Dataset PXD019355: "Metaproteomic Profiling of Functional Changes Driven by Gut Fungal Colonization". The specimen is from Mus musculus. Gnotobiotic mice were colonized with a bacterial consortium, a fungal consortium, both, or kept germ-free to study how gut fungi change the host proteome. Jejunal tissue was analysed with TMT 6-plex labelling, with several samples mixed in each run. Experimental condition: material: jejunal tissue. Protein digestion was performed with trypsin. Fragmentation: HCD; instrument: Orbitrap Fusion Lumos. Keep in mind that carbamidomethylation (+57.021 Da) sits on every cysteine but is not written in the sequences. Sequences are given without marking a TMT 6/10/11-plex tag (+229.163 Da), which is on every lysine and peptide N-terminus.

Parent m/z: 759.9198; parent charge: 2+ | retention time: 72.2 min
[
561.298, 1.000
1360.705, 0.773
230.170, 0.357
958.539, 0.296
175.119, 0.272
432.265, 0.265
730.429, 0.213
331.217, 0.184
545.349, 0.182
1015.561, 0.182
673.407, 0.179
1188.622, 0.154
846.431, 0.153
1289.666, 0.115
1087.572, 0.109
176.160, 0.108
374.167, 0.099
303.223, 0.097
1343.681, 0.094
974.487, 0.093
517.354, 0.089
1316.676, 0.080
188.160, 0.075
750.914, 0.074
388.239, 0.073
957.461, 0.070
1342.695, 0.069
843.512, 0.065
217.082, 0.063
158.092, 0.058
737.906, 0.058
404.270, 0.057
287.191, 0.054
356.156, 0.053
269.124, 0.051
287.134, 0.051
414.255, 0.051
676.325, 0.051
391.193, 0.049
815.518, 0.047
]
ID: TTIQGLDGLSER
Confidence in the match: confident
Formula: C61[13C]4H112N17[15N]O23
Monoisotopic mass: 1517.8252 Da
Matched intensity: 74%
Bonds covered: 10 of 11
Protein: Fructose-bisphosphate aldolase B (Aldob, Q91Y97)
Cleavage: one end was not made by the enzyme
Peak labels:
ion	m/z
y1-NH3	158.092
y1	175.119
internal-SE	217.082
whole tag	230.170
y2-NH3	287.134
a1	303.223
b1	331.217
y3-NH3	374.167
y3	391.193
a2	404.270
b2-H2O	414.255
b2	432.265
a3	517.354
b3	545.349
y5	561.298
b4	673.407
y6	676.325
b5	730.429
p-H2O++	750.914
a6	815.518
b6	843.512
y8	846.431
y9-NH3	957.461
b7	958.539
y9	974.487
b8	1015.561
y10	1087.572
y11	1188.622